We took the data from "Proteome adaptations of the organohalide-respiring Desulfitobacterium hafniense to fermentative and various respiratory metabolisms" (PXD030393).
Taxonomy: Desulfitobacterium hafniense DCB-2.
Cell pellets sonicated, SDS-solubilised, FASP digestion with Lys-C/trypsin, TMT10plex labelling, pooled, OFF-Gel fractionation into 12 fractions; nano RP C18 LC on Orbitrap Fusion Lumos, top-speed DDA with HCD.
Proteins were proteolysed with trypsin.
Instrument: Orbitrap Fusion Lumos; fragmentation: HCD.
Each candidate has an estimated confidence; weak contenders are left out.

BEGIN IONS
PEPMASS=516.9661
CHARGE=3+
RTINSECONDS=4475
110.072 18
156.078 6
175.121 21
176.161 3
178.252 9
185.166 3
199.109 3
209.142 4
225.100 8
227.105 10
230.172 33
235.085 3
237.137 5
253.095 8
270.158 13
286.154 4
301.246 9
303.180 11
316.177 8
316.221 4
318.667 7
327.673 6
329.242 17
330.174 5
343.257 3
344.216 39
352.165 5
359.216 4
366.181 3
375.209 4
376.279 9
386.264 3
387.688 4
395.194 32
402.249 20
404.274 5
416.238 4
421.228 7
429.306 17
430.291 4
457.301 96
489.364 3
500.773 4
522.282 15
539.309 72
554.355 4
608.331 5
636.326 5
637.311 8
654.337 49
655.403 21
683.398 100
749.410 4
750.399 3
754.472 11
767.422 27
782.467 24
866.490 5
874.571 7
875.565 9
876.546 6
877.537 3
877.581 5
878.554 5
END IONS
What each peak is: 175.121 -> y1 +R; 303.180 -> y2 +Q; 402.249 -> y3 +V; 539.309 -> y4 +H; 270.158 -> y4^2+; 654.337 -> y5 +N[Deamidated]; 327.673 -> y5^2+; 767.422 -> y6 +L; 866.490 -> y7 +V; 344.216 -> b1 +[TMT6plex]-N; 457.301 -> b2 +L; 554.355 -> b3 +P; 683.398 -> b4 +E; 782.467 -> b5 +V; 286.154 -> y2-17; 522.282 -> y4-17; 637.311 -> y5-17; 750.399 -> y6-17; 877.537 -> b6-18; 316.221 -> a1; 429.306 -> a2; 655.403 -> a4; 754.472 -> a5; 199.109 -> internal PE-28; 209.142 -> internal HV-28; 225.100 -> internal N[Deamidated]H-28; 227.105 -> internal PE; 237.137 -> internal HV; 253.095 -> internal N[Deamidated]H; 352.165 -> internal N[Deamidated]HV; 366.181 -> internal LN[Deamidated]H; 110.072 -> Imm-H; 230.172 -> cleaved tag
Proposed sequence: [TMT6plex]-NLPEVLN[Deamidated]HVQR (99%)
Mods: a TMT 6/10/11-plex tag on the N-terminus and deamidation on N7
Calculated mass: 1547.8623 Da
Source protein: Precorrin-2 C20-methyltransferase (Dhaf_1297, B8G235)
Organism: Desulfitobacterium hafniense
Precursor neutral mass: 1547.876 Da
Order not fixed by the main ion series: none